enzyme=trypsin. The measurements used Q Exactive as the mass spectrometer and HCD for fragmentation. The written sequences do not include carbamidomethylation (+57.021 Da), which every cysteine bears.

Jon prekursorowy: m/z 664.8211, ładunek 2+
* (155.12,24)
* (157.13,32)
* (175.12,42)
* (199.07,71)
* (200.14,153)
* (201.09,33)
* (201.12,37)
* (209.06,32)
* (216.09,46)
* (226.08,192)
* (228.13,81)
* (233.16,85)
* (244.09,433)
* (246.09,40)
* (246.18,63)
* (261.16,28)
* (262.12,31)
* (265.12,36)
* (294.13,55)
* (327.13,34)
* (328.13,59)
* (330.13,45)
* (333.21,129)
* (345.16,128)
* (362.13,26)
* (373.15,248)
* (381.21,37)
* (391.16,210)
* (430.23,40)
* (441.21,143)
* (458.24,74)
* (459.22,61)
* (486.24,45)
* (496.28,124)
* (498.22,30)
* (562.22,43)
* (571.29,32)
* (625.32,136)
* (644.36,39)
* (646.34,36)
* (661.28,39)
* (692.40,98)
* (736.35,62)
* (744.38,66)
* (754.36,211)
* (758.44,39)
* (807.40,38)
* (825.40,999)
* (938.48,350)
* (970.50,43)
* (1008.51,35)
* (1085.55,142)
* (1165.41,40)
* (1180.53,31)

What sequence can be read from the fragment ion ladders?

Since the precursor at m/z 664.8211 has charge 2+, its neutral mass is 1327.628 Da.

y-ion ladder, read starting at the C-terminus, from H2O plus a proton (19.018):
y2 246.18: +227.16 = a gap, perhaps K + V
y3 333.21: +87.03 = S
y4 496.28: +163.07 = Y
y5 625.32: +129.04 = E
y6 754.36: +129.04 = E
y7 825.40: +71.04 = A
y8 938.48: +113.08 = L/I
y9 1085.55: +147.07 = F
Between the last y ion and the whole peptide (MH+): 243.08 = a gap, perhaps D + Q, or E + N, or G + W

The b series is read from the N-terminus and starts from a proton (1.007):
b2 244.09: +243.08 = a gap, perhaps D + Q, or E + N, or G + W
b3 391.16: +147.07 = F

From these steps alone: {243.08}FLAEEYS{227.16}. Read L as L or I.

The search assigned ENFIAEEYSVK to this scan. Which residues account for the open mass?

- EN: calculated 243.086, observed 243.08
- VK: calculated 227.163, observed 227.16
Peptide mass: 1327.630 Da (calculated).

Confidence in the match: 99%
Fragment assignments:
* 246.18 = y(2)
* 333.21 = y(3)
* 496.28 = y(4)
* 625.32 = y(5)
* 754.36 = y(6)
* 825.40 = y(7)
* 938.48 = y(8)
* 1085.55 = y(9)
* 244.09 = b(2)
* 391.16 = b(3)
* 736.35 = y(6)-H2O
* 226.08 = b(2)-H2O
* 373.15 = b(3)-H2O
* 486.24 = b(4)-H2O
* 216.09 = a(2)
* 201.09 = internal AE
* 233.16 = internal FI-CO
* 261.16 = internal FI
* 262.12 = internal NF
* 330.13 = internal AEE